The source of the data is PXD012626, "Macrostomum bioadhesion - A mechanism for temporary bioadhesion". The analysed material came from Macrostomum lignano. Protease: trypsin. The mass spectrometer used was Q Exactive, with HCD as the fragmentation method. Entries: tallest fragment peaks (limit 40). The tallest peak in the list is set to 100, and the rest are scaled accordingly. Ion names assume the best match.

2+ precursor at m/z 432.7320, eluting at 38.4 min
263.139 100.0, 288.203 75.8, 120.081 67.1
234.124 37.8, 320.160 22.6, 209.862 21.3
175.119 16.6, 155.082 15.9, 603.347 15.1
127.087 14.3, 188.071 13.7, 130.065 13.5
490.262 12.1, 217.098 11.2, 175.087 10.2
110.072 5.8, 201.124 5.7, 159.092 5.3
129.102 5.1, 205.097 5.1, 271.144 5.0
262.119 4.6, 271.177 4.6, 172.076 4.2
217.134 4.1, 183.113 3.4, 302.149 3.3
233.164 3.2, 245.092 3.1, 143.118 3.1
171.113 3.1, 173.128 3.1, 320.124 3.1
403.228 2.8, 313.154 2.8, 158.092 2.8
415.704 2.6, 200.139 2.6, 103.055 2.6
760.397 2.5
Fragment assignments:
- y1, 175.12
- y2, 288.20
- y3, 403.23
- y4, 490.26
- y5, 603.35
- b2, 262.12
- y1-NH3, 158.09
- y2-NH3, 271.18
- b2-NH3, 245.09
- a2, 234.12
- LS-CO internal, 173.13
- LS-H2O internal, 183.11
- LS internal, 201.12
- immonium F, 120.08
Matches:
1. NFLSDIR (98%)
Molecular formula: C38H61N11O12 | Monoisotopic mass: 863.4501 Da | Order not shown by the fragments: N1-F2